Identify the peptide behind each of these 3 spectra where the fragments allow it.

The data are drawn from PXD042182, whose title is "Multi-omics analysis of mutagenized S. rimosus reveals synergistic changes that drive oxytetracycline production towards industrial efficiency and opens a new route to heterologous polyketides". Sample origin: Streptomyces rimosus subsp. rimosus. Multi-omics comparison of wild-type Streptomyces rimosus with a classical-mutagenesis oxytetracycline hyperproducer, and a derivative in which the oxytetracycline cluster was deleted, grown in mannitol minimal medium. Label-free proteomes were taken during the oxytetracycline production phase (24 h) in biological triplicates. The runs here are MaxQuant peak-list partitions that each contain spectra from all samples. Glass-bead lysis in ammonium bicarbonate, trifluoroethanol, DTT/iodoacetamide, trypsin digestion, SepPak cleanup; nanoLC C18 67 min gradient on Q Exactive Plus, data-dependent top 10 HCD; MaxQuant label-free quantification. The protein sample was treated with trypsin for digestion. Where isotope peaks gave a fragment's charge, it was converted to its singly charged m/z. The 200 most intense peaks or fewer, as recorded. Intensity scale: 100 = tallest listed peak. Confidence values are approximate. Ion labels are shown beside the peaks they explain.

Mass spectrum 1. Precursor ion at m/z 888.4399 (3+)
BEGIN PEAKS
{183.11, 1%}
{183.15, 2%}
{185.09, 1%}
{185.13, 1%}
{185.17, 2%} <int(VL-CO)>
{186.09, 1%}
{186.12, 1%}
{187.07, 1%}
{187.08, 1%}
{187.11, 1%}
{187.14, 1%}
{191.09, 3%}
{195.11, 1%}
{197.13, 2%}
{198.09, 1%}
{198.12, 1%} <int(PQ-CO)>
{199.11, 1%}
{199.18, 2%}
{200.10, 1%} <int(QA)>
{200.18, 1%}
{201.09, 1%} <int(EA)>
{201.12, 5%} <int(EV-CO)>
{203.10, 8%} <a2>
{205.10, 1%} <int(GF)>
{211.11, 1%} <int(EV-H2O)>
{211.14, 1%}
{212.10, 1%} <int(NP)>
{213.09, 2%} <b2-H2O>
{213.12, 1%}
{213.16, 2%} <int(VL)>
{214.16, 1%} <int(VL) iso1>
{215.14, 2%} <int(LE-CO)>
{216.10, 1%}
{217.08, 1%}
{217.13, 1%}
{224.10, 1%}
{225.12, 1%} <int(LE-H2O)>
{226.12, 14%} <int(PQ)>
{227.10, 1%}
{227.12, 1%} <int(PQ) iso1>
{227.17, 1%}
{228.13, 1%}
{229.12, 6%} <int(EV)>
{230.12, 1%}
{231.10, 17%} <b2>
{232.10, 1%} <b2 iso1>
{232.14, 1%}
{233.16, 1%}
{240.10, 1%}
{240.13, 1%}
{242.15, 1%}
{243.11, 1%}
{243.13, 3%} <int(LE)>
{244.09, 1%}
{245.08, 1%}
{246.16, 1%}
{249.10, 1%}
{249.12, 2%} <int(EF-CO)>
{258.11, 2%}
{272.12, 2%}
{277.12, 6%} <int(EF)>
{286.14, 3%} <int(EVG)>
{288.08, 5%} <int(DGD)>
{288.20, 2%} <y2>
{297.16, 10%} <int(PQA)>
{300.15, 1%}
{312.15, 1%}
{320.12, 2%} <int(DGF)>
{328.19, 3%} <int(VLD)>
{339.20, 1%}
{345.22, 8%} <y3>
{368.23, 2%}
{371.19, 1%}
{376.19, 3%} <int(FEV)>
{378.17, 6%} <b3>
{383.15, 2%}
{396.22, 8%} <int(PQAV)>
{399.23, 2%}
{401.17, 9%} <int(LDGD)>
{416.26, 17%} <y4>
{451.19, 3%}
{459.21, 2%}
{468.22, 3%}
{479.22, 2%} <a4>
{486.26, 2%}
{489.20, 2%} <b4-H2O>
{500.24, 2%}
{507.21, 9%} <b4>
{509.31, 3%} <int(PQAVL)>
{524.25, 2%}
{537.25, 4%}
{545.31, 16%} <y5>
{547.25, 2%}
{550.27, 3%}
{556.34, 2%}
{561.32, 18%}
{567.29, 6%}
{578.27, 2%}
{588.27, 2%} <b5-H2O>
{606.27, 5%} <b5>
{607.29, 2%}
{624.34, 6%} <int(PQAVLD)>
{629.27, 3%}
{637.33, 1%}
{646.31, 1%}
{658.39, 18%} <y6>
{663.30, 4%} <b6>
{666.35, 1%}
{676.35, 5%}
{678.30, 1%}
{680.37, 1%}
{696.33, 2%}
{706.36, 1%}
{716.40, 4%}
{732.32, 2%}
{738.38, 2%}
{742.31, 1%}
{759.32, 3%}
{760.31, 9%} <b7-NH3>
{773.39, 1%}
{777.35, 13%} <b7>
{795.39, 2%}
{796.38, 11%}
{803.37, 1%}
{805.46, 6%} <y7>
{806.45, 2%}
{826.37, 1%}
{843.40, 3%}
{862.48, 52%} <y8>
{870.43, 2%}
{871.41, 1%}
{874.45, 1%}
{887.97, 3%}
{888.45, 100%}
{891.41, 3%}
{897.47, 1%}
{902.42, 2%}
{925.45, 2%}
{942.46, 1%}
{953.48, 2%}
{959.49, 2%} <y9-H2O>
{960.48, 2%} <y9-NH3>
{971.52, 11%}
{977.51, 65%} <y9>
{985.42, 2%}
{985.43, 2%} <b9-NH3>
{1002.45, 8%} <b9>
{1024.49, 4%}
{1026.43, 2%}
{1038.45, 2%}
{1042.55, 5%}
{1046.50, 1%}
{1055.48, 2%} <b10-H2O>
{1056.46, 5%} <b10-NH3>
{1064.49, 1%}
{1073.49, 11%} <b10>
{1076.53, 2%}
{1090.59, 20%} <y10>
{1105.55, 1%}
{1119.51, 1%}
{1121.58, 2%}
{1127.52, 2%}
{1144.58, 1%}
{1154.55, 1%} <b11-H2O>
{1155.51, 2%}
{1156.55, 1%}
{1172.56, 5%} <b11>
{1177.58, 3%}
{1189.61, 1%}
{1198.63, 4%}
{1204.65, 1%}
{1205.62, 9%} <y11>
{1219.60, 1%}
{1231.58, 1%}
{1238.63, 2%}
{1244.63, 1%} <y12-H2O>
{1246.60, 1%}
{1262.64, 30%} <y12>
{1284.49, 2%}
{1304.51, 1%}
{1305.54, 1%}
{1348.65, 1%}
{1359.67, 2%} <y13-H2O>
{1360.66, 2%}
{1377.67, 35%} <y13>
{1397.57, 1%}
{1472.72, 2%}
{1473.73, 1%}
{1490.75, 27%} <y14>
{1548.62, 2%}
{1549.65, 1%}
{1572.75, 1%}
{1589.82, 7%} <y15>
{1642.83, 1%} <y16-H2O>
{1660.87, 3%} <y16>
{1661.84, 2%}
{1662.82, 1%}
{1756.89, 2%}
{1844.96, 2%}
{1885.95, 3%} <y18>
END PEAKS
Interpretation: TEFEVGNPQAVLDGDIDGFLEAGIR selected as M+1 - 0.99
Calculated monoisotopic mass: 2661.2922 Da | Bonds covered: 21 of 24 | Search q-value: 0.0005 | Protein match: Peptide chain release factor 2 (prfB, A0ABY3Z5C9) | Organism: Streptomyces rimosus

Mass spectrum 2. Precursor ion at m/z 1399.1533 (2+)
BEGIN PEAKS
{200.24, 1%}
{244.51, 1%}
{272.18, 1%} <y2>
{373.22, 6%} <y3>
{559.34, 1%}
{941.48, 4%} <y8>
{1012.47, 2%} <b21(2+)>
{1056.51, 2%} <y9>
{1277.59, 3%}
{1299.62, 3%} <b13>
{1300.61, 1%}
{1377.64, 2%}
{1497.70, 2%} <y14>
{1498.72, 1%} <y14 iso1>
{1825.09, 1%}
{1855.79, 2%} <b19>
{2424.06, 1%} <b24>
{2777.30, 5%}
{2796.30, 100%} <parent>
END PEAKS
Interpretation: KDEAVTEAPAATDAAPSDDAPREDTPR selected as M+1 - 0.60 / something unlisted - 0.40

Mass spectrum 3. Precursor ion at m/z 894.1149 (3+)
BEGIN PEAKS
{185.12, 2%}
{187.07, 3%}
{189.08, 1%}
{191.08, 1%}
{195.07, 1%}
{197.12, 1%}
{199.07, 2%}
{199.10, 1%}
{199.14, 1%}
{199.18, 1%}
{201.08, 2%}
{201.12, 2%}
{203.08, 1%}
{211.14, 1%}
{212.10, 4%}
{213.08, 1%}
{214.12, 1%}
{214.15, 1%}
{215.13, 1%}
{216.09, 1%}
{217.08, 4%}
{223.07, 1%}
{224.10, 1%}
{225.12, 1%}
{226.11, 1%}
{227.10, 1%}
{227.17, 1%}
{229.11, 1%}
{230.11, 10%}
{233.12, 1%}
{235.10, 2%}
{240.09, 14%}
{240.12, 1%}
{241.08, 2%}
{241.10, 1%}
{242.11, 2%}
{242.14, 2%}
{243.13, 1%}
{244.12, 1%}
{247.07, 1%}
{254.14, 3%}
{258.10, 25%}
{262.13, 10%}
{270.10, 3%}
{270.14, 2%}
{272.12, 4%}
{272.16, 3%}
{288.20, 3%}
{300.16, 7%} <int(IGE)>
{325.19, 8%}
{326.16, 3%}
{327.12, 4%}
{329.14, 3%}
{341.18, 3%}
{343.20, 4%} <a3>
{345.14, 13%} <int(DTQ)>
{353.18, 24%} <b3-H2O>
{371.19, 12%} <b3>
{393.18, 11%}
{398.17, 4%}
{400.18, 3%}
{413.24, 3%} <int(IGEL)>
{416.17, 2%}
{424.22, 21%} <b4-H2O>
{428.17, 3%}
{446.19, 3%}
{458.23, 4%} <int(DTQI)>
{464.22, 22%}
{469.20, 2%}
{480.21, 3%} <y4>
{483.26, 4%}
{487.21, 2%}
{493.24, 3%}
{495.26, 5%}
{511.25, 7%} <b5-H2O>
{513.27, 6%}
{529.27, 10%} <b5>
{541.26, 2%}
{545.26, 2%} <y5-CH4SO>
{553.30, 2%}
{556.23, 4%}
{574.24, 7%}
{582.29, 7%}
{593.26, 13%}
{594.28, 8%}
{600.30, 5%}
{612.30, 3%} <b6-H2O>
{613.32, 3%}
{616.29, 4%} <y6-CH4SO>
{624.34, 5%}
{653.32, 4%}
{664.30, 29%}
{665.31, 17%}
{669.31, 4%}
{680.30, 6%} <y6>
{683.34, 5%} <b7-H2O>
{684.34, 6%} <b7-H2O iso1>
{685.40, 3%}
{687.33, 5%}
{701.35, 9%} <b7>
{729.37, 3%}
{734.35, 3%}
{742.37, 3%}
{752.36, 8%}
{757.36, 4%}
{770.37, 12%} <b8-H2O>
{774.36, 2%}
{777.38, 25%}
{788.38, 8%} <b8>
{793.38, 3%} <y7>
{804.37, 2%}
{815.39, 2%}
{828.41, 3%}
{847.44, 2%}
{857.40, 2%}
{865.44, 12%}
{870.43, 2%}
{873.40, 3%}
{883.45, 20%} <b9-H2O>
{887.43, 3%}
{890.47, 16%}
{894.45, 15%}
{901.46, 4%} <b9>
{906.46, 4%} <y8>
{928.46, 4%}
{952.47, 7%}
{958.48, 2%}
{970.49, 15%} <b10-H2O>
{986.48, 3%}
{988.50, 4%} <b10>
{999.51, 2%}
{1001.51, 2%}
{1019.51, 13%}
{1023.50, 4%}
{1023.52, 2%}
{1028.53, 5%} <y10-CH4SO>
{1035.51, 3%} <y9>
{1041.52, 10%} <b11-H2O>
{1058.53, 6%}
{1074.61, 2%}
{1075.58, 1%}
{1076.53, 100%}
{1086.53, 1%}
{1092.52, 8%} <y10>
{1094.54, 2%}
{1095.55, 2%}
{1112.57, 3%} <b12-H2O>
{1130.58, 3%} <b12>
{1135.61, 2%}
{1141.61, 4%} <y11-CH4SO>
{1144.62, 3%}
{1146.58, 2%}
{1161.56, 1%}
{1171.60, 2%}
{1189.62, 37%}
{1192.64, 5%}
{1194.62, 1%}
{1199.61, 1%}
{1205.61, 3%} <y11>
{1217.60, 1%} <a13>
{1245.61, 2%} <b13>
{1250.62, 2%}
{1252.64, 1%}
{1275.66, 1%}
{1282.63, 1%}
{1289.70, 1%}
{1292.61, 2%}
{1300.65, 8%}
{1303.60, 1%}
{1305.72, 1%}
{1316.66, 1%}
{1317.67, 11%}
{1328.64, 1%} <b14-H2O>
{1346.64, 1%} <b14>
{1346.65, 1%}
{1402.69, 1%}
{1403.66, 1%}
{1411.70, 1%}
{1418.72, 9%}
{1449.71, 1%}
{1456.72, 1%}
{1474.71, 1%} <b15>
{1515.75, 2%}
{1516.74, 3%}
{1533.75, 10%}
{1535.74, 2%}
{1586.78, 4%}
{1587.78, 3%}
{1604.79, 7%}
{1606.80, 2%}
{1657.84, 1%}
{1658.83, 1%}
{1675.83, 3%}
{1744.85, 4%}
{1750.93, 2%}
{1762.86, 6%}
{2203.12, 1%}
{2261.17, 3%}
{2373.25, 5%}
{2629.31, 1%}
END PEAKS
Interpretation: EQIASTASISAADTQIGELIAEAM[Oxidation]DK selected as M+1 - 0.90
Calculated monoisotopic mass: 2678.2957 Da | Bonds covered: 16 of 25 | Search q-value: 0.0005 | Protein match: Chaperonin GroEL (groL1, A0ABY3Z162) | Organism: Streptomyces rimosus